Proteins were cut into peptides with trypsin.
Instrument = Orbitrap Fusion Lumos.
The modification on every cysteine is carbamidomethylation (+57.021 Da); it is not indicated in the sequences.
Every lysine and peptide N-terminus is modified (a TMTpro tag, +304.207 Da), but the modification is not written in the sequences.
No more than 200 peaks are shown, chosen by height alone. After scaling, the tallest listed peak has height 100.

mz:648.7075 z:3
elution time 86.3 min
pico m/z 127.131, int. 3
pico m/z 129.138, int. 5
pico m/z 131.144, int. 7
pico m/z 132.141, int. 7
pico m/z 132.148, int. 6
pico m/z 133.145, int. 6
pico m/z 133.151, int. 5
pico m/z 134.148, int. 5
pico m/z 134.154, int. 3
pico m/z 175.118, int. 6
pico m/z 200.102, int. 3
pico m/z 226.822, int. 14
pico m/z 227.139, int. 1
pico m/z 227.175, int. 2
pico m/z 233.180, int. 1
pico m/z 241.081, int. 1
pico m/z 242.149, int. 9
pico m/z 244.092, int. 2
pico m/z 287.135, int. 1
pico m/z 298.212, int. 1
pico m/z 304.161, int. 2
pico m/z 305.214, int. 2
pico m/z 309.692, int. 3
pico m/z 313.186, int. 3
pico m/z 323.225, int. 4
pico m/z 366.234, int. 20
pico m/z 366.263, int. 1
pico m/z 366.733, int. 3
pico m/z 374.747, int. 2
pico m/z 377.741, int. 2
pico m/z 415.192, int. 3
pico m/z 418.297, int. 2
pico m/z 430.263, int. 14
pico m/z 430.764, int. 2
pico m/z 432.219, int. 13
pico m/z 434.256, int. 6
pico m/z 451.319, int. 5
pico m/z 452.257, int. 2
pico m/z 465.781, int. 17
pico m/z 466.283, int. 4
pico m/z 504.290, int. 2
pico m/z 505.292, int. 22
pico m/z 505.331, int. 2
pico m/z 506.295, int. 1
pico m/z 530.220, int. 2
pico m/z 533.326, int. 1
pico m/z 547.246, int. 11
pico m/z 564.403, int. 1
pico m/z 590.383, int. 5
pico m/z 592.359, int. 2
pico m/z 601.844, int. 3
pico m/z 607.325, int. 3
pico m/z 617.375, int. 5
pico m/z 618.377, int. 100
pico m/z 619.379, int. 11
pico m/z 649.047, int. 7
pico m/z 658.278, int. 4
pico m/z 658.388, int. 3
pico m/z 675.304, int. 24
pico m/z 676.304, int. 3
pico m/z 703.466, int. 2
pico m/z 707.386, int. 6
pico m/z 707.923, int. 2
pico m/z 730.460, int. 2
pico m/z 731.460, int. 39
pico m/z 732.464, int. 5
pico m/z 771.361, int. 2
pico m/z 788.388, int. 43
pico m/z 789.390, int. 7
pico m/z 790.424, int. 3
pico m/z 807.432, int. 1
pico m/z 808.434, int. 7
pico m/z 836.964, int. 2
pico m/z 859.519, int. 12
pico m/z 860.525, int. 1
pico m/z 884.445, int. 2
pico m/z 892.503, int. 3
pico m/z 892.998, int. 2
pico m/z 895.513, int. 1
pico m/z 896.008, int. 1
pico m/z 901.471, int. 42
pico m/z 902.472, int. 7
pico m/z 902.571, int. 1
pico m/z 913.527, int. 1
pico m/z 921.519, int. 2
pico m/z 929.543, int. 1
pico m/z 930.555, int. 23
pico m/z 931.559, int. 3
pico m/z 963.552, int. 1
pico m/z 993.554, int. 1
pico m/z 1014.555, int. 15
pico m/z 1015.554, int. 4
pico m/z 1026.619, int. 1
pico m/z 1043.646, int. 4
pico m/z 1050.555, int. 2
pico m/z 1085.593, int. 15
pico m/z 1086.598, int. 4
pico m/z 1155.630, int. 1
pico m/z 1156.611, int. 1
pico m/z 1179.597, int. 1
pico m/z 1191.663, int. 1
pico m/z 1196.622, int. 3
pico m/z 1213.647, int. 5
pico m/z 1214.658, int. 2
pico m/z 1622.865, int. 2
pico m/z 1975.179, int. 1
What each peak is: tag reporter at 127.131; tag reporter at 129.138; tag reporter at 131.144; tag reporter at 132.141; tag reporter at 132.148; tag reporter at 133.145; tag reporter at 133.151; tag reporter at 134.148; tag reporter at 134.154; y1 at 175.118; int. QA at 200.102; int. LI at 227.175; int. IQ at 242.149; int. QD at 244.092; y2-NH3 at 287.135; int. ALI at 298.212; y2 at 304.161; cleaved tag at 305.214; int. IQA at 313.186; y3-NH3 at 415.192; y3 at 432.219; b1 at 434.256; y13+++ at 504.290; b2 at 505.292; b2 M+1 at 506.295; y4-NH3 at 530.220; y4 at 547.246; a3 at 590.383; y10++ at 607.325; b3 at 618.377; b3 M+1 at 619.379; y5-NH3 at 658.278; y5 at 675.304; y5 M+1 at 676.304; a4 at 703.466; b4 at 731.460; b4 M+1 at 732.464; y6-NH3 at 771.361; y6 at 788.388; y6 M+1 at 789.390; b5 at 859.519; b5 M+1 at 860.525; y7-NH3 at 884.445; y7 at 901.471; y7 M+1 at 902.472; b6-NH3 at 913.527; b6 at 930.555; b6 M+1 at 931.559; y8 at 1014.555; y8 M+1 at 1015.554; b7-NH3 at 1026.619; b7 at 1043.646; y9 at 1085.593; y9 M+1 at 1086.598; y10-NH3 at 1196.622; y10 at 1213.647; y10 M+1 at 1214.658
Sequences that fit: {"EALIQAIILQDQER": 0.99}
Modifications: only the fixed ones
Molecular formula: C79[13C]7H147N21[15N]2O27
Intensity explained: 76%
Bond coverage: 13 of 13